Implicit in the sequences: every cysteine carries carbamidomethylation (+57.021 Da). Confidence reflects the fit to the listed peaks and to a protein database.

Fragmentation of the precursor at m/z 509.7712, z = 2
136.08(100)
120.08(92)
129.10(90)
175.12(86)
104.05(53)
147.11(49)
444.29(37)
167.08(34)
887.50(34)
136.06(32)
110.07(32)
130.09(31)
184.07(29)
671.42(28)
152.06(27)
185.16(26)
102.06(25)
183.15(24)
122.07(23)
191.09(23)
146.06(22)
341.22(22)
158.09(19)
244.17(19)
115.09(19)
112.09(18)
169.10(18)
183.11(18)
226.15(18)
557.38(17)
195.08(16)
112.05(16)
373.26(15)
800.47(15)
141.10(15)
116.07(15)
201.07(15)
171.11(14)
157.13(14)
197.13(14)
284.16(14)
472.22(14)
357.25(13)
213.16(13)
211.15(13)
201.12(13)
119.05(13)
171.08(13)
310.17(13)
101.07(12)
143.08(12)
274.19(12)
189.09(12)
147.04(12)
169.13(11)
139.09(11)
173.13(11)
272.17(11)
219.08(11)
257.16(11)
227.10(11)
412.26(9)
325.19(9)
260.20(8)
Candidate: MSENLAVVR
Estimated confidence: 0.99
Other contenders: none
PTMs: none
Elemental formula: C42H75N13O14S
Calculated monoisotopic mass: 1017.5277 Da
Backbone bonds with an ion: 8 of 8
From protein: Aconitate hydratase, mitochondrial (tca-3, Q7S4W0)
Residues: 52-60
Species: Neurospora crassa
Precursor neutral mass: 1017.528 Da
Order not fixed by the main ion series: none
Labelled peaks:
  175.12 y1+
  274.19 y2+
  373.26 y3+
  444.29 y4+
  557.38 y5+
  671.42 y6+
  800.47 y7+
  887.50 y8+
  219.08 b2+
  158.09 y1-NH3+
  257.16 y2-NH3+
  201.07 b2-H2O+
  191.09 a2+
  102.06 immonium E
  104.05 immonium M
  112.09 immonium R-NH3

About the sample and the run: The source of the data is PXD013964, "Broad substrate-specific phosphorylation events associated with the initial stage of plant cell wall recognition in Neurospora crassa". Taxon: Neurospora crassa. Proteolytic enzyme: trypsin. Tandem mass spectra were obtained on Q Exactive.